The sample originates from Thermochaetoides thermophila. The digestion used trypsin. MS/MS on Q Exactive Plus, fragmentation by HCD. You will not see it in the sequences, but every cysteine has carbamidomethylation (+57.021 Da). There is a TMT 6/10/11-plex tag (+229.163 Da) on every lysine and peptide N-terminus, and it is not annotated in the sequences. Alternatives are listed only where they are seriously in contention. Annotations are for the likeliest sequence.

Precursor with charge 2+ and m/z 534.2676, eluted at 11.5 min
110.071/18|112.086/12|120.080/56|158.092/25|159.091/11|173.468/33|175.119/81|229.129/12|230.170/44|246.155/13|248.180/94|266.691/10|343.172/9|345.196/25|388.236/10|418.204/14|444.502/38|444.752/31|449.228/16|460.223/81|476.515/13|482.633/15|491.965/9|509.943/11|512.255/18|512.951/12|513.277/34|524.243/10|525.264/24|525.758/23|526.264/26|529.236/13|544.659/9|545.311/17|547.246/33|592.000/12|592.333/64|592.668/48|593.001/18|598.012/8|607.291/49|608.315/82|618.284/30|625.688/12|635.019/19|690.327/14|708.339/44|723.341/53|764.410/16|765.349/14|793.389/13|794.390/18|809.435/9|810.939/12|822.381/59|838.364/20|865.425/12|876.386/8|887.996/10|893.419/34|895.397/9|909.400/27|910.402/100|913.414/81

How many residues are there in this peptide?
Its length is 7 residues.

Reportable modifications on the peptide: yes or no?
No, there is none to report.

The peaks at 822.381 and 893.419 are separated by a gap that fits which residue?
Here the gap is 71.038, a match for alanine (A) with its residue mass of 71.037.

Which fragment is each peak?
* 175.119 = y1 +R
* 246.155 = y2 +A
* 608.315 = y5 +FTN
* 723.341 = y6 +D
* 345.196 = b1 +D
* 460.223 = b2 +D
* 607.291 = b3 +F
* 708.339 = b4 +T
* 822.381 = b5 +N
* 893.419 = b6 +A
* 158.092 = y1-NH3
* 229.129 = y2-NH3
* 343.172 = y3-NH3
* 690.327 = b4-H2O
* 876.386 = b6-NH3
* 794.390 = a5
* 865.425 = a6
* 525.264 = parent-H2O²⁺
* 525.758 = parent-NH3²⁺
* 112.086 = R-NH3 immonium
* 120.080 = F immonium
* 230.170 = cleaved tag
* 526.264 = parent-NH3²⁺ M+1

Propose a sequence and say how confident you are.
DDFTNAR [very strong, 99%]

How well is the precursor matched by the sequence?
Theoretical m/z 534.2696; mass error -3.7 ppm.

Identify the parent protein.
mRNA 3'-end-processing protein RNA14 (CTHT_0016880, G0S2D8, Chaetomium thermophilum), residues 700 to 706.